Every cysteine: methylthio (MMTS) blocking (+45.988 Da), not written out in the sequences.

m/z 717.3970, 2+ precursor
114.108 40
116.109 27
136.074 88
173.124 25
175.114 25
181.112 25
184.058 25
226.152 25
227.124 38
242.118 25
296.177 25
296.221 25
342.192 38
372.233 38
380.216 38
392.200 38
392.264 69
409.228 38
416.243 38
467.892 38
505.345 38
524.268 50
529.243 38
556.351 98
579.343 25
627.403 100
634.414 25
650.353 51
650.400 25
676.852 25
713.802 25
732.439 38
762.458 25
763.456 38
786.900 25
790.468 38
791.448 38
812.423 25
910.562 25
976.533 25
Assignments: y(1) +R 175.11 | y(3) +PH 409.23 | y(5) +AV 579.34 | y(6) +A 650.35 | y(7) +I 763.46 | b(5) 524.27 | y(3)-NH3 392.20
Plausible peptides:
  [Gln->pyro-Glu]-QALLDFIAAVPHR | 99%
Mods: cyclisation to pyroglutamate on the N-terminus | Calculated monoisotopic mass: 1432.7827 Da | Error: -2.3 ppm | Intensity explained: 18% | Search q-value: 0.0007 | Source protein: Protein kinase domain-containing protein (COLO4_11223, A0A1R3K5A4) | Protein positions: 31-43 | Protein's organism: Corchorus olitorius | Precursor neutral mass: 1432.779 Da | Residues the ladder does not order: Q1-D5, A9-V10, P11-H12

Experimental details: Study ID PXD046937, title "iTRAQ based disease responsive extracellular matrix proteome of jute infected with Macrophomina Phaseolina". This sample is of Corchorus olitorius origin. Conditions of this sample: run type: fraction series; material: seedling extracellular matrix; extract: CaCl2-extracted cell wall proteins; itraq mix: uninfected control (114), Macrophomina phaseolina infected 24 h (115), 48 h (116), 96 h (117); fraction: SCX fraction 8. The digest was prepared with trypsin. Instrument of acquisition: TripleTOF 6600.